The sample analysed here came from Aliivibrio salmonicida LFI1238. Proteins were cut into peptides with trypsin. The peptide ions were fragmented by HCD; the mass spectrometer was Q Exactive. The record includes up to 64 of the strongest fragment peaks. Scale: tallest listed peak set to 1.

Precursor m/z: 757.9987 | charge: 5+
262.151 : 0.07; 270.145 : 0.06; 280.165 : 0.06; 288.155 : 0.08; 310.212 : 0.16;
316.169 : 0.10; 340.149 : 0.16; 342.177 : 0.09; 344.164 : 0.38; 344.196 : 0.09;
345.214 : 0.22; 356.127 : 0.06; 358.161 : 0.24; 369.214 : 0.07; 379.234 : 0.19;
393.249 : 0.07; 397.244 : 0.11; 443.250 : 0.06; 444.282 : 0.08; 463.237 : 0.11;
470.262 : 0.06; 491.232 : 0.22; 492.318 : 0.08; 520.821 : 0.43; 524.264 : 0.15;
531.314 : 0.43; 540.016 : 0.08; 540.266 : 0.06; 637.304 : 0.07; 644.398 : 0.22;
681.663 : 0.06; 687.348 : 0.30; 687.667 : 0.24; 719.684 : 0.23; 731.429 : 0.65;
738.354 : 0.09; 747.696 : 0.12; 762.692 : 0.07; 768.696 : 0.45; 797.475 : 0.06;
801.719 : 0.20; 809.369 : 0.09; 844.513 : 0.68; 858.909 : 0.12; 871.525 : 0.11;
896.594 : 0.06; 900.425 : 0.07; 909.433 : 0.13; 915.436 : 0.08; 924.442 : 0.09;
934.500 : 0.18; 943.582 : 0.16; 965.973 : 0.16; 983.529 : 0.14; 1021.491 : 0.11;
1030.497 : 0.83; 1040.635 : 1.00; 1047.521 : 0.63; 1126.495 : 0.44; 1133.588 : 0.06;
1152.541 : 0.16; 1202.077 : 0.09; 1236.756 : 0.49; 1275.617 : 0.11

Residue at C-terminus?
K, lysine.

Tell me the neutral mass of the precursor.
Mass (neutral) 3784.957 Da, computed as (m/z − 1.00728) × 5.

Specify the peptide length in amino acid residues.
A total of 34 residues.

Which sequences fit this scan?
1. NVQTGHTLC(+57.02)DPKHEVTLEPM(+15.99)VFPVPVISISVTPK (confidence 0.99)

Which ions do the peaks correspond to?
270.15 internal SIS-H2O; 288.16 internal SIS; 310.21 internal PVI; 342.18 b3; 344.16 internal PM(+15.99)V; 344.20 internal VFP; 345.21 y3; 393.25 internal PVPV; 397.24 internal PVIS; 443.25 internal EVTL; 444.28 y4; 491.23 internal PM(+15.99)VF; 520.82 y10++; 531.31 y5; 637.30 b6; 644.40 y6; 719.68 b19+++; 731.43 y7; 738.35 b7; 768.70 b20+++; 801.72 b21+++; 809.37 b14++; 844.51 y8; 858.91 b15++; 900.43 b16-H2O++; 909.43 b16++; 943.58 y9; 965.97 b17++; 1021.49 b18-H2O++; 1030.50 b18++; 1040.64 y10; 1126.50 b10; 1152.54 b20++; 1202.08 b21++; 1236.76 y12; 1275.62 b22++

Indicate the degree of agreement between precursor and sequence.
Calculated m/z: 757.9979; error: +1.0 ppm.